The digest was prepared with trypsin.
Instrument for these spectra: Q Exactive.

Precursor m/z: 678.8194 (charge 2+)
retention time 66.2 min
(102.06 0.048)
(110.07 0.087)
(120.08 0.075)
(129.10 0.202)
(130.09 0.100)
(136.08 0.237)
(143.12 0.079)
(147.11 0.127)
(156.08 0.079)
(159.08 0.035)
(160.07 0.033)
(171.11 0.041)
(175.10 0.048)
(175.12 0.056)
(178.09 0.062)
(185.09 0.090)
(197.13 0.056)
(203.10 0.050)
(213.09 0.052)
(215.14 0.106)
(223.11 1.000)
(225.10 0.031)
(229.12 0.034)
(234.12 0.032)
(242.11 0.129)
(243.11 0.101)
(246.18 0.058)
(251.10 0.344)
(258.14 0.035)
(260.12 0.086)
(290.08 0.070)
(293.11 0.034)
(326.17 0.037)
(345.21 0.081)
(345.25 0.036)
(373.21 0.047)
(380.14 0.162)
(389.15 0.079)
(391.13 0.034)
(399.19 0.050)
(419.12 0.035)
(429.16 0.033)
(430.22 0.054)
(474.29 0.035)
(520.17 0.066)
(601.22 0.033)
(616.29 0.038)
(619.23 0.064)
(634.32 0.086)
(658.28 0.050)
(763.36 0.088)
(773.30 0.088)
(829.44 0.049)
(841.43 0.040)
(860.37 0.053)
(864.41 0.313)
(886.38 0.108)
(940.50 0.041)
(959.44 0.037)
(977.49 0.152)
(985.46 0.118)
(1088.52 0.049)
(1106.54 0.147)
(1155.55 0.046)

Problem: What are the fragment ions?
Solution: y1 +K at 147.11, y2 +V at 246.18, y3 +V at 345.25, y4 +E at 474.29, y5 +C(cam) at 634.32, y6 +E at 763.36, y7 +T at 864.41, y8 +I at 977.49, y9 +E at 1106.54, b2 +SY at 251.10, b3 +E at 380.14, y1-H2O at 129.10, y1-NH3 at 130.09, y9-H2O at 1088.52, a2 at 223.11, int. IT-H2O at 197.13, int. IT at 215.14, int. EV at 229.12, int. EC(cam) at 290.08, int. YE at 293.11, int. C(cam)EV at 389.15, int. TEC(cam) at 391.13, int. EC(cam)E at 419.12, int. TEC(cam)E at 520.17, imm E at 102.06, imm Y at 136.08

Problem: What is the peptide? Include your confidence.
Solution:
1. SYEITEC(cam)EVVK 99%

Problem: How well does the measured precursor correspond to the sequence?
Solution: m/z (calc) = 678.8212; error = -2.7 ppm.

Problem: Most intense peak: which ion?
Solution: m/z 223.11: a2, the first 2 residues (SY), charge 1+, minus CO.

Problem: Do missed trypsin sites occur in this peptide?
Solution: None present.

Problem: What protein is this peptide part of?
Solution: Aminopeptidase NAALADL1 (MEDL_51533, A0A8S3U1B4), residues 805 to 815 (other genes whose proteins hold it: 1).